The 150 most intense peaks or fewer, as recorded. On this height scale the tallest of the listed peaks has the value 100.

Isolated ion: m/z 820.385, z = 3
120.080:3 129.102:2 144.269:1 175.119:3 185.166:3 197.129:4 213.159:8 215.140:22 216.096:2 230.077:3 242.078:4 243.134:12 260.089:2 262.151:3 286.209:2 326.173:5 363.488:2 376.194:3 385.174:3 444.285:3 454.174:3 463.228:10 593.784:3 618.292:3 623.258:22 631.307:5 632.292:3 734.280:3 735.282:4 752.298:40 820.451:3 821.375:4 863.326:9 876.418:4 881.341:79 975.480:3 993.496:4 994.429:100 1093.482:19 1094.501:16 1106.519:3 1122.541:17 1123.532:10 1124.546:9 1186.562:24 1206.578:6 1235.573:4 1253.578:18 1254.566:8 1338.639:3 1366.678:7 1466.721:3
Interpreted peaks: 175.119 is y(1) +R, 262.151 is y(2) +S, 376.194 is y(3) +N, 463.228 is y(4) +S, 623.258 is y(5) +C[Carbamidomethyl], 752.298 is y(6) +E, 881.341 is y(7) +E, 994.429 is y(8) +I, 1093.482 is y(9) +V, 1206.578 is y(10) +L, 243.134 is b(2) +EL, 993.496 is b(9), 1122.541 is b(10) +E, 1253.578 is b(11) +M, 1366.678 is b(12) +L, 734.280 is y(6)-18, 735.282 is y(6)-17, 863.326 is y(7)-18, 326.173 is b(3)-18, 631.307 is b(6)-18, 975.480 is b(9)-18, 1235.573 is b(11)-18, 618.292 is b(11)-18^2+, 215.140 is a(2), 185.166 is int LV-28, 213.159 is int LV, 120.080 is imm(F)
Plausible peptides: {"ELTFGTSKEEMLVIEEC[Carbamidomethyl]SNSR": "99%"}
PTMs: carbamidomethylation on C17
Monoisotopic mass: 2458.1356 Da
Intensity explained: 77%
Observed mass: 2458.133 Da
Residues whose order the peaks leave open: E1-L2, T3-E9

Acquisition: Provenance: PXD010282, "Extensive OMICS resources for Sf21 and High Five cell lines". Species listed for the study: Spodoptera frugiperda and Trichoplusia ni. Sample details: strain: High Five; material: cells; extract: tryptic peptides, high pH reversed-phase prefractionated; method: MaxQuant Andromeda peak list, HCD FTMS. Digestion: trypsin. Processing: isotope clusters collapsed and converted to charge 1; other peaks left as measured.